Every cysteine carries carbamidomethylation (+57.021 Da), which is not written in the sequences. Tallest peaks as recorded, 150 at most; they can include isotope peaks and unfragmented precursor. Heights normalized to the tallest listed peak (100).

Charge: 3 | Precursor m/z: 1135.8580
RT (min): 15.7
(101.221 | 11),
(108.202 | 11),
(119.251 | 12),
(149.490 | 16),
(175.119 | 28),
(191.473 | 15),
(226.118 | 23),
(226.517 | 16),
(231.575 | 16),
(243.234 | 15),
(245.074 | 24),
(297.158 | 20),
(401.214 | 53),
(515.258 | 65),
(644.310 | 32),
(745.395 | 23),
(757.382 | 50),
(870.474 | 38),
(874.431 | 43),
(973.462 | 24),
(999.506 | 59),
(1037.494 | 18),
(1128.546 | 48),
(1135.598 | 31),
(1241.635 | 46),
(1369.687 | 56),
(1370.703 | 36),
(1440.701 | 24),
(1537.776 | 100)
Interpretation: KM[Oxidation]AVDALEYDESAEDANPAGALEEILENPER (90%)
Molecular formula: C143H225N37O57S | Calculated monoisotopic mass: 3404.5566 Da | Mass error: -1.3 ppm | Backbone bonds with an ion: 14 of 30 | Measured neutral mass: 3404.552 Da | Residues the ladder does not order: K1-L7, D10-N17, P18-A19, G20-A21, P29-E30
Explained peaks: 175.119 y1 | 226.118 internal PAG | 245.074 internal DE | 297.158 internal PAGA | 401.214 y3 | 515.258 y4 | 644.310 y5 | 745.395 b7 | 757.382 y6 | 870.474 y7 | 874.431 b8 | 999.506 y8 | 1037.494 b9 | 1128.546 y9 | 1241.635 y10 | 1369.687 y12 | 1370.703 y12 M+1 | 1537.776 y14

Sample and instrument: Cell lysate digested and fractionated offline (about 48 fractions); fractions analysed by LC-MS/MS on an Orbitrap Fusion Lumos, processed with MaxQuant. Enzyme used for proteolysis: trypsin. Instrument for these spectra: Orbitrap Fusion Lumos.